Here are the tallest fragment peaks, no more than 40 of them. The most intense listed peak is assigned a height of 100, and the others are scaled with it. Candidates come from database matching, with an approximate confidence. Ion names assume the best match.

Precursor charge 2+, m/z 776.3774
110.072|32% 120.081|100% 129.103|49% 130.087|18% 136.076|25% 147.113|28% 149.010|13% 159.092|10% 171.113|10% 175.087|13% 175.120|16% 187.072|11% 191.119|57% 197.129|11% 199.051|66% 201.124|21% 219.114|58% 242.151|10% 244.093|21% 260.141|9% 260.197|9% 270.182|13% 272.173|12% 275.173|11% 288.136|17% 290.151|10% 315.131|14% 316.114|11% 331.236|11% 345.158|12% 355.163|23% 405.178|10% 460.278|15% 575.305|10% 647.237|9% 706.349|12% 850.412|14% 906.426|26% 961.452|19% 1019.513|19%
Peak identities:
imm(F) 120.081
y1-18 129.103
y1-17 130.087
y1 147.113
internal AD 187.072
a2 191.119
b2 219.114
internal QL 242.151
internal DQ 244.093
y2 260.197
b3 290.151
internal ADQ 315.131
internal DEA 316.114
y3 331.236
b4 405.178
y4 460.278
y5 575.305
y6 706.349
y8 906.426
y9 1019.513
Assignment: FAADQLEAMDEAIK
Confidence in the match: 99%
Modifications: none | Chemical formula: C67H106N16O24S | Explained intensity: 58% | Bond coverage: 11 of 13 | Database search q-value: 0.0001 | Order not fixed by the main ion series: F1-A2, E7-A8

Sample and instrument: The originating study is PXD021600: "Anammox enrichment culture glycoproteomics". Species listed for the study: Candidatus Kuenenia stuttgartensis and Candidatus Brocadia sapporoensis. Recorded for this sample: material: enrichment culture biomass. Protease for the digest: trypsin. Instrument and fragmentation method: Q Exactive, HCD.